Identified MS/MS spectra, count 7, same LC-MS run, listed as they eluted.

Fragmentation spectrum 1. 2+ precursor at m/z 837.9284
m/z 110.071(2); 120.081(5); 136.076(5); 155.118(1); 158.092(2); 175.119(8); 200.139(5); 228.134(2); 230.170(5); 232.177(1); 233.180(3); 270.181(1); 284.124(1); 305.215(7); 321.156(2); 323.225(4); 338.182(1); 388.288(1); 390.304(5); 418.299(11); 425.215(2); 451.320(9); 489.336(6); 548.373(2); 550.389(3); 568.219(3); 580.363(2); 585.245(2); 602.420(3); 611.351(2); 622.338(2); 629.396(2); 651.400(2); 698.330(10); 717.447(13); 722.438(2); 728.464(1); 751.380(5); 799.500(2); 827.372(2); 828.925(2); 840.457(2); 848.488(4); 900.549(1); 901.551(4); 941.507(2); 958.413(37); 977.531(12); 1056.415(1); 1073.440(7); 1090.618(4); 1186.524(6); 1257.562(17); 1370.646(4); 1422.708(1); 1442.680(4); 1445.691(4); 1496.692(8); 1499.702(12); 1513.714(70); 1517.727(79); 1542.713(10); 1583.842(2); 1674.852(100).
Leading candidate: [+304.2071]-LALDMEIC[+57.0215]SYR (prob. 99%)
Mods: a TMTpro tag on the N-terminus and carbamidomethylation on C8 | Theoretical neutral mass: 1673.8442 Da | Precursor mass error: -1.1 ppm | Protein's organism: Rattus norvegicus | Neutral mass: 1673.842 Da | Residues whose order the peaks leave open: none
Fragment assignments:
m/z 110.071(2) [?]; 120.081(5) [?]; 136.076(5) [immonium Y]; 155.118(1) [?]; 158.092(2) [y_1-NH3]; 175.119(8) [y_1]; 200.139(5) [?]; 228.134(2) [?]; 230.170(5) [?]; 232.177(1) [?]; 233.180(3) [?]; 270.181(1) [?]; 284.124(1) [?]; 305.215(7) [whole tag]; 321.156(2) [y_2-NH3]; 323.225(4) [?]; 338.182(1) [y_2]; 388.288(1) [?]; 390.304(5) [a_1]; 418.299(11) [b_1]; 425.215(2) [y_3]; 451.320(9) [?]; 489.336(6) [b_2]; 548.373(2) [?]; 550.389(3) [?]; 568.219(3) [y_4-NH3]; 580.363(2) [?]; 585.245(2) [y_4]; 602.420(3) [b_3]; 611.351(2) [?]; 622.338(2) [?]; 629.396(2) [?]; 651.400(2) [?]; 698.330(10) [y_5]; 717.447(13) [b_4]; 722.438(2) [?]; 728.464(1) [?]; 751.380(5) [?]; 799.500(2) [?]; 827.372(2) [y_6]; 828.925(2) [p-H2O++]; 840.457(2) [?]; 848.488(4) [b_5]; 900.549(1) [?]; 901.551(4) [?]; 941.507(2) [?]; 958.413(37) [y_7]; 977.531(12) [b_6]; 1056.415(1) [y_8-NH3]; 1073.440(7) [y_8]; 1090.618(4) [b_7]; 1186.524(6) [y_9]; 1257.562(17) [y_10]; 1370.646(4) [?]; 1422.708(1) [?]; 1442.680(4) [?]; 1445.691(4) [?]; 1496.692(8) [?]; 1499.702(12) [?]; 1513.714(70) [?]; 1517.727(79) [?]; 1542.713(10) [?]; 1583.842(2) [?]; 1674.852(100) [p].

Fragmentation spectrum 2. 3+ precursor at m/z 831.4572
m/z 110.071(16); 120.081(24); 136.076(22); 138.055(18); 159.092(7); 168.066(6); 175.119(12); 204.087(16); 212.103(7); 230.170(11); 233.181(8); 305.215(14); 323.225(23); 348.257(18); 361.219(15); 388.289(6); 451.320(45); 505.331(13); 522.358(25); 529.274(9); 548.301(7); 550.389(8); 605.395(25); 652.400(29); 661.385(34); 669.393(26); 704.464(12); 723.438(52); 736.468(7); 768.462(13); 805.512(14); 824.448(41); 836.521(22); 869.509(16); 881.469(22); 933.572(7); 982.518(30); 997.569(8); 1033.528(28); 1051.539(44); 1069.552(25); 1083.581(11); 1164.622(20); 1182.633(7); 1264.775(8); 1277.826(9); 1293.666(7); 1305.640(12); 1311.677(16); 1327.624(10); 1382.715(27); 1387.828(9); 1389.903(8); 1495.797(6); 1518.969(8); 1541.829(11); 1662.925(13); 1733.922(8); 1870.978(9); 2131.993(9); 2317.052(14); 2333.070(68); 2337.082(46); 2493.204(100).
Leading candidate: [+304.2071]-ENLYGTSLEAIQTVM[+15.9949]AK[+304.2071] (prob. 99%)
Mods: a TMTpro tag on the N-terminus, oxidation on M15 and a TMTpro tag on K17 | Theoretical neutral mass: 2491.3489 Da | Precursor mass error: +0.3 ppm | Protein's organism: Rattus norvegicus | Neutral mass: 2491.350 Da | Residues whose order the peaks leave open: E1-N2
Fragment assignments:
m/z 110.071(16) [?]; 120.081(24) [?]; 136.076(22) [immonium Y]; 138.055(18) [?]; 159.092(7) [?]; 168.066(6) [?]; 175.119(12) [?]; 204.087(16) [?]; 212.103(7) [?]; 230.170(11) [?]; 233.181(8) [?]; 305.215(14) [whole tag]; 323.225(23) [?]; 348.257(18) [?]; 361.219(15) [?]; 388.289(6) [?]; 451.320(45) [y_1]; 505.331(13) [y_2-NH3]; 522.358(25) [y_2]; 529.274(9) [?]; 548.301(7) [b_2]; 550.389(8) [?]; 605.395(25) [y_3-CH4SO]; 652.400(29) [?]; 661.385(34) [b_3]; 669.393(26) [y_3]; 704.464(12) [y_4-CH4SO]; 723.438(52) [?]; 736.468(7) [?]; 768.462(13) [y_4]; 805.512(14) [y_5-CH4SO]; 824.448(41) [b_4]; 836.521(22) [?]; 869.509(16) [y_5]; 881.469(22) [b_5]; 933.572(7) [y_6-CH4SO]; 982.518(30) [b_6]; 997.569(8) [y_6]; 1033.528(28) [?]; 1051.539(44) [b_7-H2O]; 1069.552(25) [b_7]; 1083.581(11) [?]; 1164.622(20) [b_8-H2O]; 1182.633(7) [b_8]; 1264.775(8) [?]; 1277.826(9) [?]; 1293.666(7) [b_9-H2O]; 1305.640(12) [?]; 1311.677(16) [b_9]; 1327.624(10) [?]; 1382.715(27) [b_10]; 1387.828(9) [?]; 1389.903(8) [?]; 1495.797(6) [b_11]; 1518.969(8) [?]; 1541.829(11) [?]; 1662.925(13) [?]; 1733.922(8) [?]; 1870.978(9) [?]; 2131.993(9) [?]; 2317.052(14) [?]; 2333.070(68) [?]; 2337.082(46) [?]; 2493.204(100) [?].

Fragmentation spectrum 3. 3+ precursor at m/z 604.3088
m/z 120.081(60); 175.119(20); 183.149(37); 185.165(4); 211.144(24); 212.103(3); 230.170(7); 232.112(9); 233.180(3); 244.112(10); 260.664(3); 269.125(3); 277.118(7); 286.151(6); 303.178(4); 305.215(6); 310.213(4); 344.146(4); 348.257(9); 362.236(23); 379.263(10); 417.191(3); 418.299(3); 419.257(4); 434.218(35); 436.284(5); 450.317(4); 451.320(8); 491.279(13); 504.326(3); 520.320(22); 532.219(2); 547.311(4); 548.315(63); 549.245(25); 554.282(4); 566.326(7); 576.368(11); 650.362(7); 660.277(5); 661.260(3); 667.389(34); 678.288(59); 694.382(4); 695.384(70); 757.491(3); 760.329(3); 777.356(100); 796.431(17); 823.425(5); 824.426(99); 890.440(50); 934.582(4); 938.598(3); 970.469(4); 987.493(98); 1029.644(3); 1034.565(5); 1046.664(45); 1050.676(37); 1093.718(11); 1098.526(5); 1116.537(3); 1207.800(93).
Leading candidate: [+304.2071]-GWFEPLVEDMQR (prob. 99%)
Mods: a TMTpro tag on the N-terminus | Theoretical neutral mass: 1809.9044 Da | Precursor mass error: +0.1 ppm | Neutral mass: 1809.905 Da | Residues whose order the peaks leave open: none
Fragment assignments:
m/z 120.081(60) [immonium F]; 175.119(20) [y_1]; 183.149(37) [PL-CO internal]; 185.165(4) [?]; 211.144(24) [PL internal]; 212.103(3) [?]; 230.170(7) [?]; 232.112(9) [?]; 233.180(3) [?]; 244.112(10) [?]; 260.664(3) [?]; 269.125(3) [?]; 277.118(7) [FE internal]; 286.151(6) [y_2-NH3]; 303.178(4) [y_2]; 305.215(6) [whole tag]; 310.213(4) [PLV internal]; 344.146(4) [VED internal]; 348.257(9) [?]; 362.236(23) [b_1]; 379.263(10) [?]; 417.191(3) [y_3-NH3]; 418.299(3) [?]; 419.257(4) [?]; 434.218(35) [y_3]; 436.284(5) [?]; 450.317(4) [?]; 451.320(8) [?]; 491.279(13) [?]; 504.326(3) [?]; 520.320(22) [a_2]; 532.219(2) [y_4-NH3]; 547.311(4) [?]; 548.315(63) [b_2]; 549.245(25) [y_4]; 554.282(4) [PLVED internal]; 566.326(7) [?]; 576.368(11) [?]; 650.362(7) [?]; 660.277(5) [y_5-H2O]; 661.260(3) [y_5-NH3]; 667.389(34) [a_3]; 678.288(59) [y_5]; 694.382(4) [?]; 695.384(70) [b_3]; 757.491(3) [?]; 760.329(3) [y_6-NH3]; 777.356(100) [y_6]; 796.431(17) [a_4]; 823.425(5) [?]; 824.426(99) [b_4]; 890.440(50) [y_7]; 934.582(4) [?]; 938.598(3) [?]; 970.469(4) [y_8-NH3]; 987.493(98) [y_8]; 1029.644(3) [?]; 1034.565(5) [b_6]; 1046.664(45) [?]; 1050.676(37) [?]; 1093.718(11) [?]; 1098.526(5) [y_9-H2O]; 1116.537(3) [y_9]; 1207.800(93) [?].

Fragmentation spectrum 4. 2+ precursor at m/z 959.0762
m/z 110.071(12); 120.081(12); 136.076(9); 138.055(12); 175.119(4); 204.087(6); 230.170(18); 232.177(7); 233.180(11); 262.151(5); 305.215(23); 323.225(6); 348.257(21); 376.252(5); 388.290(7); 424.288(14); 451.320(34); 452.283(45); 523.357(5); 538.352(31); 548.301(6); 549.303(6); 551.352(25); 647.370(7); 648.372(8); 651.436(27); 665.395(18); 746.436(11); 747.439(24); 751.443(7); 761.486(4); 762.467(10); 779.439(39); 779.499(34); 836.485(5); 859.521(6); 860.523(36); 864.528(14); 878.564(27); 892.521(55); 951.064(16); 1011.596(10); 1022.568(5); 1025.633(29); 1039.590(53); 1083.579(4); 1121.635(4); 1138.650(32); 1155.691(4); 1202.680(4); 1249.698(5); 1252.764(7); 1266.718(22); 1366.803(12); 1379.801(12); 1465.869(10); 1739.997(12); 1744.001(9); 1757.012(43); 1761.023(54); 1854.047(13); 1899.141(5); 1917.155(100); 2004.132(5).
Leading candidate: [+304.2071]-FVNNLFVQLSK[+304.2071] (prob. 99%)
Mods: a TMTpro tag on the N-terminus and a TMTpro tag on K11 | Theoretical neutral mass: 1916.1381 Da | Precursor mass error: -0.1 ppm | Protein's organism: Rattus norvegicus | Neutral mass: 1916.138 Da | Residues whose order the peaks leave open: none
Fragment assignments:
m/z 110.071(12) [?]; 120.081(12) [immonium F]; 136.076(9) [?]; 138.055(12) [?]; 175.119(4) [?]; 204.087(6) [?]; 230.170(18) [?]; 232.177(7) [?]; 233.180(11) [?]; 262.151(5) [?]; 305.215(23) [whole tag]; 323.225(6) [?]; 348.257(21) [?]; 376.252(5) [?]; 388.290(7) [?]; 424.288(14) [a_1]; 451.320(34) [y_1]; 452.283(45) [b_1]; 523.357(5) [a_2]; 538.352(31) [y_2]; 548.301(6) [?]; 549.303(6) [?]; 551.352(25) [b_2]; 647.370(7) [?]; 648.372(8) [b_3-NH3]; 651.436(27) [y_3]; 665.395(18) [b_3]; 746.436(11) [?]; 747.439(24) [?]; 751.443(7) [a_4]; 761.486(4) [y_4-H2O]; 762.467(10) [y_4-NH3]; 779.439(39) [b_4]; 779.499(34) [y_4]; 836.485(5) [?]; 859.521(6) [?]; 860.523(36) [?]; 864.528(14) [a_5]; 878.564(27) [y_5]; 892.521(55) [b_5]; 951.064(16) [?]; 1011.596(10) [a_6]; 1022.568(5) [b_6-NH3]; 1025.633(29) [y_6]; 1039.590(53) [b_6]; 1083.579(4) [?]; 1121.635(4) [b_7-NH3]; 1138.650(32) [b_7]; 1155.691(4) [?]; 1202.680(4) [?]; 1249.698(5) [b_8-NH3]; 1252.764(7) [y_8]; 1266.718(22) [b_8]; 1366.803(12) [y_9]; 1379.801(12) [b_9]; 1465.869(10) [y_10]; 1739.997(12) [?]; 1744.001(9) [?]; 1757.012(43) [?]; 1761.023(54) [?]; 1854.047(13) [?]; 1899.141(5) [?]; 1917.155(100) [p]; 2004.132(5) [?].

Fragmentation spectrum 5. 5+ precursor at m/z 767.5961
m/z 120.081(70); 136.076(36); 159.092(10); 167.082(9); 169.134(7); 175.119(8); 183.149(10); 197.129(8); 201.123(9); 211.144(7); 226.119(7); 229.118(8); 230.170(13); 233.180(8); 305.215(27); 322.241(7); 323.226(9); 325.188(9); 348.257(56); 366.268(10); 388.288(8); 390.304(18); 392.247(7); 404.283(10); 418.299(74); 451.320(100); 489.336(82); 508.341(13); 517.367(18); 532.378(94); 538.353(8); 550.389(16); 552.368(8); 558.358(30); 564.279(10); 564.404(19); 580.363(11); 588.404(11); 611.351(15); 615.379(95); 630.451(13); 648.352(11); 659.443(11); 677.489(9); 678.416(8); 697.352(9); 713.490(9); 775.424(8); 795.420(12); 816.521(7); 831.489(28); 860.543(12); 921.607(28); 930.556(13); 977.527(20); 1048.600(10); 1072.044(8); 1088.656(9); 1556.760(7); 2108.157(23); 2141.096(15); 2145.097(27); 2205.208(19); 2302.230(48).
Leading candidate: [+304.2071]-VIITEIDPINALQAAMEGYEVTTMDEAC[+57.0215]K[+304.2071] (prob. 90%)
Mods: a TMTpro tag on the N-terminus, carbamidomethylation on C28 and a TMTpro tag on K29 | Theoretical neutral mass: 3832.9434 Da | Precursor mass error: +0.2 ppm | Protein's organism: Rattus norvegicus | Neutral mass: 3832.944 Da | Residues whose order the peaks leave open: T4-E5, I6-D7, P8-A27
Fragment assignments:
m/z 120.081(70) [?]; 136.076(36) [immonium Y]; 159.092(10) [?]; 167.082(9) [?]; 169.134(7) [?]; 175.119(8) [?]; 183.149(10) [?]; 197.129(8) [?]; 201.123(9) [?]; 211.144(7) [?]; 226.119(7) [?]; 229.118(8) [?]; 230.170(13) [?]; 233.180(8) [?]; 305.215(27) [whole tag]; 322.241(7) [?]; 323.226(9) [?]; 325.188(9) [?]; 348.257(56) [?]; 366.268(10) [?]; 388.288(8) [?]; 390.304(18) [?]; 392.247(7) [?]; 404.283(10) [b_1]; 418.299(74) [?]; 451.320(100) [y_1]; 489.336(82) [?]; 508.341(13) [?]; 517.367(18) [b_2]; 532.378(94) [?]; 538.353(8) [?]; 550.389(16) [?]; 552.368(8) [?]; 558.358(30) [?]; 564.279(10) [?]; 564.404(19) [?]; 580.363(11) [?]; 588.404(11) [?]; 611.351(15) [y_2]; 615.379(95) [?]; 630.451(13) [b_3]; 648.352(11) [?]; 659.443(11) [?]; 677.489(9) [?]; 678.416(8) [?]; 697.352(9) [?]; 713.490(9) [b_4-H2O]; 775.424(8) [?]; 795.420(12) [?]; 816.521(7) [?]; 831.489(28) [?]; 860.543(12) [b_5]; 921.607(28) [?]; 930.556(13) [?]; 977.527(20) [?]; 1048.600(10) [?]; 1072.044(8) [?]; 1088.656(9) [b_7]; 1556.760(7) [?]; 2108.157(23) [?]; 2141.096(15) [?]; 2145.097(27) [?]; 2205.208(19) [?]; 2302.230(48) [?].

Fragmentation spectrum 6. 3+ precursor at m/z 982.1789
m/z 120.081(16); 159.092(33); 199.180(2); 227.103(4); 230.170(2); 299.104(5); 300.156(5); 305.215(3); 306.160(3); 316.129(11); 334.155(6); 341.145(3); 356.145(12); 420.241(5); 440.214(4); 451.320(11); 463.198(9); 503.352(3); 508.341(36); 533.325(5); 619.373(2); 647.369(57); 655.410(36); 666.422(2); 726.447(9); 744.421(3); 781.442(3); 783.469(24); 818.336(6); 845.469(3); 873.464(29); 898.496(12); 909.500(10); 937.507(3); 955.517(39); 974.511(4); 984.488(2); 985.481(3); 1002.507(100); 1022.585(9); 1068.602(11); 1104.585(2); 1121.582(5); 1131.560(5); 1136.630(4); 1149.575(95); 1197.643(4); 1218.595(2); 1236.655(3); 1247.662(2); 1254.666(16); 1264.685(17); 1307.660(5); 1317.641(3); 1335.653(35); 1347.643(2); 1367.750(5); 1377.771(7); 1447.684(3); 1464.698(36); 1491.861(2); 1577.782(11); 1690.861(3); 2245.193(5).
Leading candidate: [+304.2071]-DLNPEEFWEIIGELGDGAFGK[+304.2071] (prob. 99%)
Mods: a TMTpro tag on the N-terminus and a TMTpro tag on K21 | Theoretical neutral mass: 2943.5151 Da | Precursor mass error: -0.1 ppm | Protein's organism: Rattus norvegicus | Neutral mass: 2943.515 Da | Residues whose order the peaks leave open: none
Fragment assignments:
m/z 120.081(16) [immonium F]; 159.092(33) [immonium W]; 199.180(2) [?]; 227.103(4) [PE internal]; 230.170(2) [?]; 299.104(5) [?]; 300.156(5) [IGE internal]; 305.215(3) [whole tag]; 306.160(3) [FW-CO internal]; 316.129(11) [WE internal]; 334.155(6) [FW internal]; 341.145(3) [NPE internal]; 356.145(12) [PEE internal]; 420.241(5) [b_1]; 440.214(4) [?]; 451.320(11) [y_1]; 463.198(9) [EFW internal]; 503.352(3) [?]; 508.341(36) [y_2]; 533.325(5) [b_2]; 619.373(2) [a_3]; 647.369(57) [b_3]; 655.410(36) [y_3]; 666.422(2) [?]; 726.447(9) [y_4]; 744.421(3) [b_4]; 781.442(3) [?]; 783.469(24) [y_5]; 818.336(6) [PEEFWE internal]; 845.469(3) [a_5]; 873.464(29) [b_5]; 898.496(12) [y_6]; 909.500(10) [?]; 937.507(3) [y_7-H2O]; 955.517(39) [y_7]; 974.511(4) [a_6]; 984.488(2) [b_6-H2O]; 985.481(3) [b_6-NH3]; 1002.507(100) [b_6]; 1022.585(9) [?]; 1068.602(11) [y_8]; 1104.585(2) [?]; 1121.582(5) [a_7]; 1131.560(5) [b_7-H2O]; 1136.630(4) [?]; 1149.575(95) [b_7]; 1197.643(4) [y_9]; 1218.595(2) [?]; 1236.655(3) [y_10-H2O]; 1247.662(2) [?]; 1254.666(16) [y_10]; 1264.685(17) [?]; 1307.660(5) [a_8]; 1317.641(3) [b_8-H2O]; 1335.653(35) [b_8]; 1347.643(2) [?]; 1367.750(5) [y_11]; 1377.771(7) [?]; 1447.684(3) [?]; 1464.698(36) [b_9]; 1491.861(2) [?]; 1577.782(11) [b_10]; 1690.861(3) [b_11]; 2245.193(5) [?].

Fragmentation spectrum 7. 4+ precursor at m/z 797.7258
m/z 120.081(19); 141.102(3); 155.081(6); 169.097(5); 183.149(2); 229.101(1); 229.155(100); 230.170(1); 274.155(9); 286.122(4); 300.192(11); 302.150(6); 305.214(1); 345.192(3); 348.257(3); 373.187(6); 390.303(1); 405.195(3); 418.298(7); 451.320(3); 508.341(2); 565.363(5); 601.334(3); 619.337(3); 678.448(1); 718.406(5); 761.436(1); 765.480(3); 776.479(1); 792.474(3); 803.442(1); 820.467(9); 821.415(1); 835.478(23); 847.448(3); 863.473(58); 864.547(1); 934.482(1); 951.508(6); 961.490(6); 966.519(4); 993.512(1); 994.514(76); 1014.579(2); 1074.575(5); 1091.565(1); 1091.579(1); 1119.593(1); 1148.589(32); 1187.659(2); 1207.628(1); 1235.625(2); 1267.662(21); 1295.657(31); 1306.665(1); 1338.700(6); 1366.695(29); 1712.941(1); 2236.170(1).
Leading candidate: [+304.2071]-DQAVENILLSPLVVASSLGLVSLGGK[+304.2071] (prob. 90%)
Mods: a TMTpro tag on the N-terminus and a TMTpro tag on K26 | Theoretical neutral mass: 3186.8725 Da | Precursor mass error: +0.5 ppm | Protein's organism: Rattus norvegicus | Neutral mass: 3186.874 Da | Residues whose order the peaks leave open: D1-A3, L9-L20
Fragment assignments:
m/z 120.081(19) [?]; 141.102(3) [?]; 155.081(6) [?]; 169.097(5) [?]; 183.149(2) [?]; 229.101(1) [?]; 229.155(100) [?]; 230.170(1) [?]; 274.155(9) [?]; 286.122(4) [?]; 300.192(11) [?]; 302.150(6) [?]; 305.214(1) [whole tag]; 345.192(3) [?]; 348.257(3) [?]; 373.187(6) [?]; 390.303(1) [?]; 405.195(3) [?]; 418.298(7) [?]; 451.320(3) [y_1]; 508.341(2) [y_2]; 565.363(5) [y_3]; 601.334(3) [?]; 619.337(3) [b_3]; 678.448(1) [y_4]; 718.406(5) [b_4]; 761.436(1) [?]; 765.480(3) [y_5]; 776.479(1) [?]; 792.474(3) [?]; 803.442(1) [?]; 820.467(9) [?]; 821.415(1) [?]; 835.478(23) [?]; 847.448(3) [b_5]; 863.473(58) [?]; 864.547(1) [y_6]; 934.482(1) [?]; 951.508(6) [?]; 961.490(6) [b_6]; 966.519(4) [?]; 993.512(1) [?]; 994.514(76) [?]; 1014.579(2) [?]; 1074.575(5) [b_7]; 1091.565(1) [?]; 1091.579(1) [?]; 1119.593(1) [?]; 1148.589(32) [?]; 1187.659(2) [b_8]; 1207.628(1) [?]; 1235.625(2) [?]; 1267.662(21) [?]; 1295.657(31) [?]; 1306.665(1) [?]; 1338.700(6) [?]; 1366.695(29) [?]; 1712.941(1) [?]; 2236.170(1) [?].

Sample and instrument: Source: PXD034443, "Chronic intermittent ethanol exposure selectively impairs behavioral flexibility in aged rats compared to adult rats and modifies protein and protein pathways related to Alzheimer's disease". The sample was prepared from Rattus norvegicus. Sample conditions: material: hippocampus; time: aged (70 weeks old at start); tmt mix: ethanol gavage and water gavage rats; fraction: 4. Cleaved with trypsin. Source instrument: Q Exactive HF.